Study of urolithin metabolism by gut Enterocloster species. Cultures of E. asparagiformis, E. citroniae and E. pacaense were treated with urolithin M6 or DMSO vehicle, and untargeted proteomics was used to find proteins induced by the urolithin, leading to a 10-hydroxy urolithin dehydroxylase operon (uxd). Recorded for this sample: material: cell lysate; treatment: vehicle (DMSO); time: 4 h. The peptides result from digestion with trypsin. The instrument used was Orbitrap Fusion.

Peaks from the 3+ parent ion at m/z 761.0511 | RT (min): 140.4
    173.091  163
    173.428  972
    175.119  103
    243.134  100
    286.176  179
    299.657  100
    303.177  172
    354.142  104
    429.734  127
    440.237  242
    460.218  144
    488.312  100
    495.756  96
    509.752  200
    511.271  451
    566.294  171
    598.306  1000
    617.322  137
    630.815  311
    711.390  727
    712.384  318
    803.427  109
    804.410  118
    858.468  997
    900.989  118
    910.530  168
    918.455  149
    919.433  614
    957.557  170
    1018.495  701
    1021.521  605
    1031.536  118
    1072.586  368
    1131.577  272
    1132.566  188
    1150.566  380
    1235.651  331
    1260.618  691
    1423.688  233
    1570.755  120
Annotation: 175.119 is y(1); 303.177 is y(3); 440.237 is y(4); 511.271 is y(5); 598.306 is y(6); 299.657 is y(6)^2; 711.390 is y(7); 429.734 is y(8)^2; 1021.521 is y(9); 1150.566 is y(10); 919.433 is b(8); 460.218 is b(8)^2; 1018.495 is b(9); 509.752 is b(9)^2; 1131.577 is b(10); 566.294 is b(10)^2; 1260.618 is b(11); 630.815 is b(11)^2; 1423.688 is b(12); 1570.755 is b(13); 1031.536 is y(18)-H2O^2; 243.134 is int(LE)
Possible identities:
1. SNFREGLDVLEYFISAHGAR	very high, 99%
Molecular formula: C102H153N29O31
Calculated mass: 2280.1287 Da
Mass error: +1.2 ppm
Share of listed intensity explained: 61%
Bond coverage: 11 of 19
Observed mass: 2280.131 Da
Order not shown by the fragments: S1-D8, G18-A19